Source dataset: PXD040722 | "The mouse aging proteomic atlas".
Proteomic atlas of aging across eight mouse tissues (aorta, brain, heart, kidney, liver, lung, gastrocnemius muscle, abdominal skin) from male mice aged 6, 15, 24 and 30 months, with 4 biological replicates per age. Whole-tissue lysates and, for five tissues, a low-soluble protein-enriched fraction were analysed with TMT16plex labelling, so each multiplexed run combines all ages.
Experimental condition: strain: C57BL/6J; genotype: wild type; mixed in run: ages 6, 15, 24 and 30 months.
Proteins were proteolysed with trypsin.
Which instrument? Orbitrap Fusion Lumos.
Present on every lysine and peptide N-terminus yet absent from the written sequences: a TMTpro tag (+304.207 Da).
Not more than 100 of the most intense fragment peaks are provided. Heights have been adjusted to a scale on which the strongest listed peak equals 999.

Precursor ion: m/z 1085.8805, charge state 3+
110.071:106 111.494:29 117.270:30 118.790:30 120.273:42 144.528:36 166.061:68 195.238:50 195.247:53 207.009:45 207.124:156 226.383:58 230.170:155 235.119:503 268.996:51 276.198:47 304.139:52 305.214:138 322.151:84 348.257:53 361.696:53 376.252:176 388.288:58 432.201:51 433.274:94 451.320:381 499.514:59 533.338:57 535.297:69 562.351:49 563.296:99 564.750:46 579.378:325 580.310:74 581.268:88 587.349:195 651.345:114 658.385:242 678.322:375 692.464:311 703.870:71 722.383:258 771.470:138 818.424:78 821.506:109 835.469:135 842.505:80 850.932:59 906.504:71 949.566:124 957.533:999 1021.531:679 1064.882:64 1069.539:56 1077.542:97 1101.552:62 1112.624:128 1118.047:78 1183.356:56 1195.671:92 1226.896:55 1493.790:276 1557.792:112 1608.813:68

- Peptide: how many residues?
  Length: 24 residues.

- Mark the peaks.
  {"451.320": "y1 +K", "579.378": "y2 +Q", "692.464": "y3 +L", "821.506": "y4 +E", "949.566": "y5 +Q", "1112.624": "y6 +Y", "1557.792": "y10", "1069.539": "y15 2+", "1118.047": "y16 2+ +P", "376.252": "b1 +A", "433.274": "b2 +G", "580.310": "b3 +M[Oxidation]", "651.345": "b4 +A", "722.383": "b5 +A", "835.469": "b6 +I", "906.504": "b7 +A", "1021.531": "b8 +D", "562.351": "y2-NH3", "1195.671": "y7-CH4SO", "1493.790": "y10-CH4SO", "1608.813": "y11-CH4SO", "587.349": "b4-CH4SO", "658.385": "b5-CH4SO", "771.470": "b6-CH4SO", "842.505": "b7-CH4SO", "957.533": "b8-CH4SO", "348.257": "a1", "304.139": "int(PHS-H2O)", "322.151": "int(PHS)", "563.296": "int(PHSQL)", "678.322": "int(PHSQLD)", "110.071": "imm(H)", "305.214": "intact tag"}

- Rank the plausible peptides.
  AGM[Oxidation]AAIADPHSQLDPNSM[Oxidation]YQELQK
Posterior probability: 0.99